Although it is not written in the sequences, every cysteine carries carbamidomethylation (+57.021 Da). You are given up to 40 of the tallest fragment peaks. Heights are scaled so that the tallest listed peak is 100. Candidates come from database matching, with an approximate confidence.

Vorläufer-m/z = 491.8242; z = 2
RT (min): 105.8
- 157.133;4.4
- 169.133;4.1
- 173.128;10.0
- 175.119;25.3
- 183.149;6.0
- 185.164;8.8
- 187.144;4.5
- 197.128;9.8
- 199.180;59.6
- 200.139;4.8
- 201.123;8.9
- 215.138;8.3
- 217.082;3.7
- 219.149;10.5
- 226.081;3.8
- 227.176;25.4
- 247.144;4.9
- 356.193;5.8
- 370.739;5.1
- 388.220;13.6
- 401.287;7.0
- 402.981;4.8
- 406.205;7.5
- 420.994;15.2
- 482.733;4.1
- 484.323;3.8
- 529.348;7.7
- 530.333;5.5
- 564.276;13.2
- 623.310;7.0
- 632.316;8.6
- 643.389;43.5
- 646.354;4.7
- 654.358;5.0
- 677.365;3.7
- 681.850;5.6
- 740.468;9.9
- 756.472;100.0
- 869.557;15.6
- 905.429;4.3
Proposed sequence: IIINQLIR (confidence 0.99)
Mods: none; Calculated mass: 981.6335 Da; Error: +0.4 ppm; Backbone bonds with an ion: 6 of 7; Source protein: DNA-directed RNA polymerase subunit beta (rpoB, O67762); Residues: 172-179; Taxon: Aquifex aeolicus; Neutral mass: 981.634 Da; Stretches of unproven order: none
Peaks accounted for: 175.119 y1+, 199.180 a2+, 227.176 b2+, 356.193 internal INQ, 401.287 y3+, 529.348 y4+, 643.389 y5+, 756.472 y6+, 869.557 y7+

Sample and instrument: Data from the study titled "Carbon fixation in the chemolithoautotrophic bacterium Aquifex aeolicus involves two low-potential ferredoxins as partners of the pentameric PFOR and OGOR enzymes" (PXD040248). The sample under study is from Aquifex aeolicus. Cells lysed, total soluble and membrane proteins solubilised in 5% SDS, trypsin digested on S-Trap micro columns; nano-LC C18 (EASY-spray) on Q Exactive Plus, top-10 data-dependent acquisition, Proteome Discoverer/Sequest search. Experimental condition: strain: VF5; material: cells; medium: SME mineral medium with thiosulfate under H2/CO2; time: late exponential phase; extract: total protein extract (5% SDS), S-Trap digestion. Protease used: trypsin. The fragmentation method was HCD.